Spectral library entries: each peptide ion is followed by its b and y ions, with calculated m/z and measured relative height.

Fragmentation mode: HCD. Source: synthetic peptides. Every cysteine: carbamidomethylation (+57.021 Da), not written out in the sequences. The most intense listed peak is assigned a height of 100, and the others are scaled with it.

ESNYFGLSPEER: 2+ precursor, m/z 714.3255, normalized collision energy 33
175.119 16 y1+
217.082 5 b2+
304.162 10 y2+
331.125 20 b3+
494.188 7 b4+
530.257 31 y4+
617.289 49 y5+
641.257 1 b5+
730.373 14 y6+
787.394 100 y7+
934.463 73 y8+
1097.526 13 y9+
1211.569 3 y10+

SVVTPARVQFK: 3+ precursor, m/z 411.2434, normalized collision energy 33
147.113 13 y1+
187.108 21 b2+
294.181 11 y2+
374.727 1 y6++
422.240 2 y3+
423.253 100 y7++
473.777 31 y8++
521.308 2 y4+
523.311 9 y9++
677.409 3 y5+
748.446 10 y6+
845.499 90 y7+
946.547 7 y8+

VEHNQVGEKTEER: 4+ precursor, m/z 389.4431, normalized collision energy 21
175.119 1 y1+
240.614 1 b4++
267.630 1 y4++
304.162 5 y2+
304.643 9 b5++
354.177 2 b6++
366.177 3 b3+
396.198 2 y6++
424.709 100 y7++
433.204 3 y3+
442.885 11 y11+++
474.243 25 y8++
480.220 41 b4+
485.899 32 y12+++
534.252 9 y4+
595.294 4 y10++
608.279 18 b5+
662.347 3 y5+

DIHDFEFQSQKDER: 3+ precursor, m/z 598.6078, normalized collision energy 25
175.119 14 y1+
229.118 6 b2+
304.162 75 y2+
366.177 31 b3+
381.691 11 y6++
419.188 8 y3+
452.695 3 b7++
481.204 17 b4+
516.725 6 b8++
519.254 19 y8++
547.283 11 y4+
583.775 8 y9++
628.273 6 b5+
657.310 31 y10++
675.342 8 y5+
688.318 6 b11++
714.823 100 y11++
745.831 58 b12++
757.315 22 b6+
762.374 28 y6+
783.353 67 y12++
810.352 6 b13++
890.433 6 y7+
904.384 8 b7+
1032.442 6 b8+

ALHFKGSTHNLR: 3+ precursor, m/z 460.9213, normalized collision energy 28
175.119 6 y1+
185.128 9 b2+
270.156 21 y4++
288.203 6 y2+
320.680 9 y5++
322.187 32 b3+
364.196 3 y6++
392.707 15 y7++
402.246 29 y3+
456.754 32 y8++
469.256 6 b4+
490.259 9 b9++
530.288 85 y9++
539.305 18 y4+
598.818 100 y10++
640.353 6 y5+
655.360 3 y11++
784.406 24 y7+
912.501 12 y8+

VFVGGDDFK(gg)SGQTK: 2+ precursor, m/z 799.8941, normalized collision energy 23
147.113 4 y1+
247.144 57 b2+
248.160 7 y2+
346.213 15 b3+
403.234 5 b4+
433.241 7 y4+
520.273 17 y5+
575.282 3 b6+
598.781 3 y10++
627.291 35 y11++
676.826 100 y12++
690.309 3 b7+
750.360 33 y13++
762.410 10 y6+
837.378 4 b8+
909.479 10 y7+
1024.506 11 y8+
1079.516 9 b9+
1139.533 12 y9+
1166.548 3 b10+
1196.554 18 y10+
1253.576 67 y11+
1351.628 4 b12+
1352.644 32 y12+

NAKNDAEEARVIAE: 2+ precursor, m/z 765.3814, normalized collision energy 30
186.087 15 b2+
219.098 7 y2+
314.182 9 b3+
428.225 14 b4+
543.252 15 b5+
550.260 8 b10++
599.794 23 b11++
656.336 43 b12++
658.388 16 y6+
672.841 68 y12++
691.855 14 b13++
708.360 26 y13++
787.431 14 y7+
916.473 14 y8+
987.511 41 y9+
1102.537 46 y10+
1198.581 9 b11+
1216.580 100 y11+
1344.675 9 y12+

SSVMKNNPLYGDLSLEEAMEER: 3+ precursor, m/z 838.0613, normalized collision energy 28
175.119 18 y1+
274.140 12 b3+
304.162 15 y2+
429.711 26 b8++
433.204 18 y3+
486.253 9 b9++
564.245 21 y4+
635.282 29 y5+
653.808 12 b12++
761.361 47 b7+
764.324 35 y6+
810.409 9 b15++
876.411 9 y15++
893.367 76 y7+
971.498 35 b9+
1006.451 56 y8+
1093.483 100 y9+
1134.561 12 b10+
1169.556 6 y20++
1206.567 21 y10+
1306.610 18 b12+
1378.615 47 y12+
1541.679 29 y13+

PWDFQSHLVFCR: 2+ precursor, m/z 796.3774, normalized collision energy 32
175.119 27 y1+
284.139 37 b2+
335.150 7 y2+
399.166 80 b3+
482.218 46 y3+
546.235 7 b4+
581.286 50 y4+
597.298 10 y9++
654.811 24 y10++
674.293 12 b5+
694.370 39 y5+
747.851 49 y11++
831.429 50 y6+
918.461 96 y7+
1011.468 9 b8+
1046.520 57 y8+
1110.537 10 b9+
1193.588 47 y9+
1308.615 100 y10+

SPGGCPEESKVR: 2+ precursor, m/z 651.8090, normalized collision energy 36
175.119 11 y1+
185.092 10 b2+
242.114 8 b3+
274.187 4 y2+
299.135 9 b4+
402.282 2 y3+
422.730 10 y7++
459.166 8 b5+
489.314 12 y4+
502.745 6 y8++
531.256 2 y9++
559.767 5 y10++
608.293 30 y11++
618.357 12 y5+
747.400 7 y6+
844.452 100 y7+
1004.483 11 y8+
1061.504 17 y9+
1118.526 40 y10+

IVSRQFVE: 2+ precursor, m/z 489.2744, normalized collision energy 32
148.060 28 y1+
213.160 14 b2+
247.129 7 y2+
292.679 3 b5++
366.214 2 b6++
456.293 6 b4+
584.352 13 b5+
678.357 3 y5+
731.420 49 b6+
765.389 100 y6+
830.488 14 b7+
864.457 30 y7+

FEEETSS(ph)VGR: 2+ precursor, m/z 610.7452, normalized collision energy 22
175.119 4 y1+
232.140 17 y2+
277.118 100 b2+
331.209 7 y3+
406.161 24 b3+
472.690 12 y8++
498.207 10 y4+
535.203 20 b4+
537.211 8 y9++
585.239 21 y5+
636.251 11 b5+
686.287 40 y6+
723.283 3 b6+
815.329 23 y7+
944.372 84 y8+
1073.415 9 y9+

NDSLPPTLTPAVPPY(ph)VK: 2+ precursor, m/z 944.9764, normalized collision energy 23
230.077 4 b2+
317.109 4 b3+
430.193 4 b4+
683.316 44 y5+
730.383 100 y13++
782.385 2 y6+
786.925 1 y14++
838.430 3 b8+
939.478 6 b9+
950.475 8 y8+
1051.522 5 y9+
1206.636 15 b12+
1362.707 4 y12+
1459.760 19 y13+